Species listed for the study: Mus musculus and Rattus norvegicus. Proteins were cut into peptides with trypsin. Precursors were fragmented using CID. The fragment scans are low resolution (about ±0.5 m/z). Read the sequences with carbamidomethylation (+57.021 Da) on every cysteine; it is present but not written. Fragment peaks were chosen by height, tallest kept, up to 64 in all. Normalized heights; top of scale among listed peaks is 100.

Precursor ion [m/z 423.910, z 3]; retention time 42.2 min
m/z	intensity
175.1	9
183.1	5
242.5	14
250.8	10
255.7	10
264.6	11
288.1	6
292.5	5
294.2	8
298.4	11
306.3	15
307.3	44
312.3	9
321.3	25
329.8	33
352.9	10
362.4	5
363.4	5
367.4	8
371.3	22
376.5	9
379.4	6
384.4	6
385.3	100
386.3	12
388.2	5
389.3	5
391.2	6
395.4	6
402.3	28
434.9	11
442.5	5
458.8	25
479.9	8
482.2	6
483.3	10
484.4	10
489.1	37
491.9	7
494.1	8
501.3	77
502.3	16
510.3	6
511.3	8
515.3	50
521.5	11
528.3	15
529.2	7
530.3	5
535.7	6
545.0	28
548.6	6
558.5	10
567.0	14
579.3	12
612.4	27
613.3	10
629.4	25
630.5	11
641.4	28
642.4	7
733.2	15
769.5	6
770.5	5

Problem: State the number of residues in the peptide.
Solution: 10 residues long.

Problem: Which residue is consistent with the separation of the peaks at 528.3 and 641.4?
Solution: Observed difference: 113.1. Matching residue: leucine or isoleucine (L/I). Residue mass: 113.1.

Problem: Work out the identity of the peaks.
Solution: y1 = 175.1 | y2 = 288.1 | y3 = 402.3 | y4 = 501.3 | y5 = 629.4 | y8^2 = 489.1 | y9^2 = 567.0 | b2 = 294.2 | b4 = 528.3 | b5 = 641.4 | b5^2 = 321.3 | b6 = 769.5 | b6^2 = 385.3 | b7^2 = 434.9 | b8^2 = 491.9 | y5-NH3 = 612.4 | y8-H2O^2 = 479.9 | b4-H2O = 510.3 | b5-H2O^2 = 312.3 | y4 iso1 = 502.3 | b4 iso1 = 529.2 | y5-NH3 iso1 = 613.3 | y5 iso1 = 630.5 | b5 iso1 = 642.4

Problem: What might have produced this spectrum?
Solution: HRFSLQVNIR
ID confidence: almost certain, 99%

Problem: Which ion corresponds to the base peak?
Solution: The peak at m/z 385.3 belongs to b6^2, i.e. the first 6 residues (HRFSLQ), charge 2+.

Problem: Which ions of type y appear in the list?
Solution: y1, y2, y3, y4, y5, y8 and y9.

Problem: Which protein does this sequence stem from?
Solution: Seipin (Bscl2, Q9Z2E9, Mus musculus), residues 266 to 275; the same sequence is also encoded elsewhere (other genes: 1).

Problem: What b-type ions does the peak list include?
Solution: b2, b4, b5, b6, b7 and b8.